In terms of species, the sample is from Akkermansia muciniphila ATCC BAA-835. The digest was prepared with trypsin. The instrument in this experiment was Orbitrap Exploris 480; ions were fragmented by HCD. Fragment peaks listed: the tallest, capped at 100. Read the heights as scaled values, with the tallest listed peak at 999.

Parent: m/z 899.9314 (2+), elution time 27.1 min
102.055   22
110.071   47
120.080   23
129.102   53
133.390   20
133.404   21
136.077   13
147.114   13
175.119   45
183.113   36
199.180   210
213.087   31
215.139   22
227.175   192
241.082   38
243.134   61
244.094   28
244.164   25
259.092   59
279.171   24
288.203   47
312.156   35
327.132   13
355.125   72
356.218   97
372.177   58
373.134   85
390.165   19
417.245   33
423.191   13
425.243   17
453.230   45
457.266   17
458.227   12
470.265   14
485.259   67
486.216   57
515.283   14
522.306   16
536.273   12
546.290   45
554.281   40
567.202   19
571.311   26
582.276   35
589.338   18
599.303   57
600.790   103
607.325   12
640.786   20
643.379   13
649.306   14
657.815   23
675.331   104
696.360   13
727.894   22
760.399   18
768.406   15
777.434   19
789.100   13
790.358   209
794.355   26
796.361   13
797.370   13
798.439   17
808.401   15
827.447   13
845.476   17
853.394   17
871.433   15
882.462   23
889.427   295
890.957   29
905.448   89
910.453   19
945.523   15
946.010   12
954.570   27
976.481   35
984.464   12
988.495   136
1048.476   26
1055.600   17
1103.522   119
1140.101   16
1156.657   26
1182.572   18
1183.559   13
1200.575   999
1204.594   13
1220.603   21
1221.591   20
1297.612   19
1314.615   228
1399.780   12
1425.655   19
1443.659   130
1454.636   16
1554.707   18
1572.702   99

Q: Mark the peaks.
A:
ion	m/z
y1 +R	175.119
y2 +L	288.203
y3 +E	417.245
y4 +E	546.290
y5 +E	675.331
y6 +D	790.358
y7 +V	889.427
y8 +V	988.495
y9 +D	1103.522
y10 +P	1200.575
y10²⁺	600.790
y11 +N	1314.615
y11²⁺	657.815
y12 +E	1443.659
y13 +E	1572.702
b2 +IL	227.175
b3 +E	356.218
b4 +E	485.259
b5 +N	599.303
b6 +P	696.360
b8 +DV	910.453
y10-H2O	1182.572
y12-H2O	1425.655
b5-NH3	582.276
b7-NH3	794.355
a2	199.180
a4	457.266
a5	571.311
a8	882.462
int PD	213.087
int LE-CO	215.139
int EE-H2O	241.082
int LE	243.134
int EN	244.094
int EE	259.092
int PDV	312.156
int NPD	327.132
int EEN-H2O	355.125
int LEE	372.177
int EEN	373.134
int LEEN	486.216
imm(E)	102.055

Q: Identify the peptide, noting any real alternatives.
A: ILEENPDVVDEEELR, 0.90

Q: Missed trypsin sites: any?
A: No missed cleavages.